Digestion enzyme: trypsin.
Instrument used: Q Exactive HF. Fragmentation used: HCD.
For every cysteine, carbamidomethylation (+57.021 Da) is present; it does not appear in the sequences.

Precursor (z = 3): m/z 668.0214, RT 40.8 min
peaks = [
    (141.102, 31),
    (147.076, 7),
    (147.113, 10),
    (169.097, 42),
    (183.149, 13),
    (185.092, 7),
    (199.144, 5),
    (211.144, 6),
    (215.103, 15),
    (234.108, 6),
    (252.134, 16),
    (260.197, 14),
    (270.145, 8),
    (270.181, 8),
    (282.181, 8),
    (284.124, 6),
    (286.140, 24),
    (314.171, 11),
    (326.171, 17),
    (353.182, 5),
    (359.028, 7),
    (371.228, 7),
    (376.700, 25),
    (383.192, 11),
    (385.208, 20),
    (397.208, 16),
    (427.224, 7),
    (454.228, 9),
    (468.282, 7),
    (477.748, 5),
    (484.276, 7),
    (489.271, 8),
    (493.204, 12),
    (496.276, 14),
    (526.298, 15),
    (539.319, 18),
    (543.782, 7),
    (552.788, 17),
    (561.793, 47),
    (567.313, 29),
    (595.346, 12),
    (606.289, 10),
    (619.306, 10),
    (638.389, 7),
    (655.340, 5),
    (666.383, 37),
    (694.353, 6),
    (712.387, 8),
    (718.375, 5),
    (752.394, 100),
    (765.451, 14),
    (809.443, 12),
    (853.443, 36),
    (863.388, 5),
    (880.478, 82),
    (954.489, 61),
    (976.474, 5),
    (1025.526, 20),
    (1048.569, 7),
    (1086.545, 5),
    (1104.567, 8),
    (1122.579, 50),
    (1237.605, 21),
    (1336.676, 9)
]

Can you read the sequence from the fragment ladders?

The precursor ion at m/z 668.0214 carries charge 3+, so its neutral mass is 2001.042 Da.

y-ion series, C-terminus onward, starting at 19.018 (water plus a proton):
y1 147.113: +128.095 = K
y2 260.197: +113.084 = L/I
y4 526.298: +266.101 = a mass that would fit E + H
y5 655.340: +129.042 = E
y6 752.394: +97.054 = P
y7 853.443: +101.049 = T
y8 954.489: +101.046 = T
y9 1025.526: +71.037 = A
y10 1122.579: +97.053 = P
y11 1237.605: +115.026 = D
y12 1336.676: +99.071 = V
End of the y ladder to MH+: 665.37 = an open gap

The b ladder begins at 1.007 (a proton) and is read from the N-terminus:
b2 169.097: +168.090 = a mass that would fit A + P
b3 282.181: +113.084 = L/I
b4 397.208: +115.027 = D
b5 454.228: +57.020 = G
b6 567.313: +113.085 = L/I
b7 666.383: +99.070 = V
b8 765.451: +99.068 = V
b9 880.478: +115.027 = D
b11 1048.569: +168.091 = a mass that would fit A + P

What the steps support is {168.090}LDGLVVDPATTPE{266.101}LK; they leave the rest open. L = Leu or Ile.

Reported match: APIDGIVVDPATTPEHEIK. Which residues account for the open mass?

168.090 = AP (calculated 168.090)
266.101 = HE (calculated 266.102)
Calculated mass 2001.042 Da; observed 2001.042 Da.

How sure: 98%
Peak annotations: 141.102 [a2], 147.113 [y1], 169.097 [b2], 183.149 [int(PI-CO)], 199.144 [int(VV)], 211.144 [int(PI)], 215.103 [int(VD)], 252.134 [int(PAT-H2O)], 260.197 [y2], 270.145 [int(PAT)], 270.181 [int(GIV)], 282.181 [b3], 284.124 [int(DPA)], 286.140 [int(IDG)], 314.171 [int(VVD)], 326.171 [int(PID)], 371.228 [y3-H2O], 376.700 [y6^2], 383.192 [int(PIDG)], 385.208 [int(DGIV)], 397.208 [b4], 427.224 [y7^2], 454.228 [b5], 477.748 [y8^2], 493.204 [int(PEHE)], 496.276 [int(PIDGI)], 526.298 [y4], 539.319 [a6], 552.788 [y10-H2O^2], 561.793 [y10^2], 567.313 [b6], 595.346 [int(PIDGIV)], 606.289 [int(PEHEI)], 619.306 [y11^2], 638.389 [a7], 655.340 [y5], 666.383 [b7], 718.375 [y13^2], 752.394 [y6], 765.451 [b8], 853.443 [y7], 880.478 [b9], 954.489 [y8], 1025.526 [y9], 1048.569 [b11], 1104.567 [y10-H2O], 1122.579 [y10], 1237.605 [y11], 1336.676 [y12]